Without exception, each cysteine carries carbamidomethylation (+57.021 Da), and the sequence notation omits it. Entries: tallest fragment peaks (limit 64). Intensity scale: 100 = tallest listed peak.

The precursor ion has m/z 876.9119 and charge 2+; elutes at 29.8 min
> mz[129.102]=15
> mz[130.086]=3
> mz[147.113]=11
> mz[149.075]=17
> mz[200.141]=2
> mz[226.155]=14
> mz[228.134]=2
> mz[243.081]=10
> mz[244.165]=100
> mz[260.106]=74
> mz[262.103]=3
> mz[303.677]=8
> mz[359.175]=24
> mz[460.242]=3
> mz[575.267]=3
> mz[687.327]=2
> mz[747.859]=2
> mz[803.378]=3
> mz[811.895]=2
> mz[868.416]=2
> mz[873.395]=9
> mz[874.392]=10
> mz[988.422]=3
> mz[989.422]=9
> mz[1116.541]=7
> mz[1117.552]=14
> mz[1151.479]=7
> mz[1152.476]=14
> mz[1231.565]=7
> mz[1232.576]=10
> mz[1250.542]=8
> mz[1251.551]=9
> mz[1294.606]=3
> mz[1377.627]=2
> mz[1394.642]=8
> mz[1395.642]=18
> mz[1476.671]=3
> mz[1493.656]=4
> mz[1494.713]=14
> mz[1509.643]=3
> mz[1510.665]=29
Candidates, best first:
#1 MQVYDGENLKDTDPK	0.99
PTMs: none
Error: +3.2 ppm
Matched intensity: 61%
Bond coverage: 9 of 14
Order not shown by the fragments: M1-Q2, G6-K10
Peak annotations: y1-H2O (129.102), y1-NH3 (130.086), y1 (147.113), internal QV-CO (200.141), y2-H2O (226.155), internal QV (228.134), b2-NH3 (243.081), y2 (244.165), b2 (260.106), b3 (359.175), y4 (460.242), y5 (575.267), y10 (1116.541), y11 (1231.565), y11 M+1 (1232.576), y12-NH3 (1377.627), b12 (1394.642), y13-NH3 (1476.671), b13 (1509.643)

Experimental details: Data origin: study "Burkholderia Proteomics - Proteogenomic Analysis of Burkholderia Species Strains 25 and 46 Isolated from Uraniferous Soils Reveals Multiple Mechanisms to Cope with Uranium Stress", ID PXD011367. The material is from Burkholderia sp. H5.7(2011). Proteins were subjected to digestion with trypsin. The data come from Q Exactive.